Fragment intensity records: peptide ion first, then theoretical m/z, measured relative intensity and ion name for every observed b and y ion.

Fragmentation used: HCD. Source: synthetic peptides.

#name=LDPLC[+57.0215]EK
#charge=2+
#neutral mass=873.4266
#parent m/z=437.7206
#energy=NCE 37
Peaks
147.113 <176> y1
229.118 <233> b2
276.155 <193> y2
323.665 <372> y5^2+
326.171 <43> b3
436.186 <999> y3
549.270 <624> y4
646.323 <531> y5
761.350 <25> y6

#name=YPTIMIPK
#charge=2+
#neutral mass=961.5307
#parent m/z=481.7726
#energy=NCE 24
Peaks
147.113 <24> y1
244.166 <214> y2
261.123 <134> b2
301.191 <5> y5^2+
351.715 <18> y6^2+
357.250 <24> y3
362.171 <26> b3
400.241 <999> y7^2+
475.255 <11> b4
488.290 <77> y4
601.374 <75> y5
606.296 <23> b5
702.422 <295> y6
719.380 <47> b6
799.475 <186> y7
816.432 <6> b7

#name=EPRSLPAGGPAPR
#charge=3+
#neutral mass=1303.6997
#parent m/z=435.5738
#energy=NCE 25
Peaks
172.108 <2> y3^2+
175.119 <21> y1
220.634 <701> y4^2+
227.103 <12> b2
249.145 <197> y5^2+
272.172 <138> y2
277.656 <54> y6^2+
292.164 <29> b5^2+
340.690 <192> b6^2+
343.209 <160> y3
361.701 <410> y8^2+
376.208 <56> b7^2+
383.204 <3> b3
404.719 <98> b8^2+
433.230 <81> b9^2+
440.262 <635> y4
470.236 <19> b4
481.756 <3> b10^2+
497.283 <226> y5
539.809 <7> y11^2+
554.305 <999> y6
583.320 <470> b5
588.336 <15> y12^2+
625.342 <390> y7
680.373 <7> b6
722.394 <93> y8
751.410 <128> b7
808.431 <95> b8
865.453 <98> b9